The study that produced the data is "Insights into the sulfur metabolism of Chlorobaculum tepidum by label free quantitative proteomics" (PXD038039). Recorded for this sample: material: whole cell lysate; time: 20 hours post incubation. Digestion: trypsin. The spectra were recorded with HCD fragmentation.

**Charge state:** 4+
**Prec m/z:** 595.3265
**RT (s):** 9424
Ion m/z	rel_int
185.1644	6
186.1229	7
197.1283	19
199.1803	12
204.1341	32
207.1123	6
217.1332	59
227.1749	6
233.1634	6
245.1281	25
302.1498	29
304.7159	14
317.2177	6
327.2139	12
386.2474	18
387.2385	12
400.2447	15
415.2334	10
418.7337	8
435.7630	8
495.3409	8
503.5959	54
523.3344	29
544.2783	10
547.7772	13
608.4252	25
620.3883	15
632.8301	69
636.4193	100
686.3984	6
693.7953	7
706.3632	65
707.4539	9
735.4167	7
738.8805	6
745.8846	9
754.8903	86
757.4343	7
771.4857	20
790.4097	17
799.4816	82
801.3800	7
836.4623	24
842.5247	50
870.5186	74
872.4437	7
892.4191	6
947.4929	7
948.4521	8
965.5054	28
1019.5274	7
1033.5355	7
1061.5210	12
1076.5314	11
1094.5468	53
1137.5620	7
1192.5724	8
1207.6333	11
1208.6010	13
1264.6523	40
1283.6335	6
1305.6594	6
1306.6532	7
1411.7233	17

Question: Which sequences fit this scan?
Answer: LGRPVLYAPFGIEETDRFIGK (0.99)

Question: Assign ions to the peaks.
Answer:
636.42	b6
754.89	y13(2+)
799.48	b7
870.52	b8
632.83	y11(2+)
706.36	y12(2+)
217.13	int PF-28
503.60	y13(3+)
1094.55	y9
842.52	a8
1264.65	y11
204.13	y2
302.15	int PFG
523.33	b5
965.51	y8
608.43	a6
245.13	int PF
836.46	y7
771.49	a7
197.13	int PV
1411.72	y12
790.41	y14(2+)
400.24	b7(2+)
620.39	y5
547.78	y9(2+)
327.21	b3
1207.63	y10
1076.53	y9-18
415.23	int PFGI
544.28	int PFGIE
745.88	y13-18(2+)
435.76	b8(2+)
418.73	y7(2+)
495.34	a5
947.49	y8-18
186.12	y2-18
735.42	y6
317.22	y3

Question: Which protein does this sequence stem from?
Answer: Chlorophyllide reductase subunit Z (bchZ, Q8KAN1), residues 224 to 244.

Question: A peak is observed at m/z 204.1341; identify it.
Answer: The m/z 204.1341 peak is y2, meaning the last 2 residues (GK), charge 1+.

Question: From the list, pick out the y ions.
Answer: y2, y3, y5, y6, y7, y8, y9, y10, y11, y12, y13 and y14.